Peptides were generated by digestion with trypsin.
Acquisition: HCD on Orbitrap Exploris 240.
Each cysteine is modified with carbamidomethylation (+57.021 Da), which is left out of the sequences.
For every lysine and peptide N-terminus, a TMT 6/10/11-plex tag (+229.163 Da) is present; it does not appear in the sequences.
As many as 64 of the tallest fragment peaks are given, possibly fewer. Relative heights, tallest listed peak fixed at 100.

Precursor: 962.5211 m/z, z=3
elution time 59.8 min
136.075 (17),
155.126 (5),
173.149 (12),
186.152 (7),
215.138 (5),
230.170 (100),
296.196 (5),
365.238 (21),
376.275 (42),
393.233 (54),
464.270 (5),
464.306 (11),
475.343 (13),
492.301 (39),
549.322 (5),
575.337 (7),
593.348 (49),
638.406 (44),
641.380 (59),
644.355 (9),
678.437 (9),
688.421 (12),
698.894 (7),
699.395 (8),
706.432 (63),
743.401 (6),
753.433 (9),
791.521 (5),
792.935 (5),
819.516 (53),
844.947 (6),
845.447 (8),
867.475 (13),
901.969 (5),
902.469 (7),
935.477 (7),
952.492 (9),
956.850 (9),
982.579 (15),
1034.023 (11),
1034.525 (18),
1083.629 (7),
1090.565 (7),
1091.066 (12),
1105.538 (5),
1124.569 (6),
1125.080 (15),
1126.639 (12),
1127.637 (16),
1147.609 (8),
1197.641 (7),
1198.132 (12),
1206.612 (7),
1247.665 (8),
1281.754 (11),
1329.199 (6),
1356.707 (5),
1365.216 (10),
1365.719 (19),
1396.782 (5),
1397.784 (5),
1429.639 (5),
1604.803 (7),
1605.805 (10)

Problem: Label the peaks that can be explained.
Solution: y1 at 376.275; y2 at 475.343; y3 at 638.406; y4 at 753.433; y5 at 867.475; y7 at 1281.754; y7^2 at 641.380; y8 at 1396.782; y8^2 at 698.894; y10^2 at 844.947; y11^2 at 901.969; y12^2 at 952.492; y13^2 at 1034.023; y14^2 at 1090.565; y16^2 at 1197.641; b1 at 393.233; b2 at 492.301; b3 at 593.348; b4 at 706.432; b5 at 819.516; b6 at 982.579; b7 at 1083.629; b11 at 1604.803; b15^2 at 1124.569; b3-H2O at 575.337; b4-H2O at 688.421; a1 at 365.238; a2 at 464.306; a4 at 678.437; a5 at 791.521; precursor-NH3^3 at 956.850; int(TL) at 215.138; int(N[Deamidated]GKN) at 644.355; imm Y at 136.075; tag ion at 230.170; y8^2+i at 699.395; y10^2+i at 845.447; y11^2+i at 902.469; y13^2+i at 1034.525; y14^2+i at 1091.066; b15^2+i at 1125.080; y8+i at 1397.784; b11+i at 1605.805

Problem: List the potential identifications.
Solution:
1. YVTLIYTNYEN[Deamidated]GKNDYVK: 0.99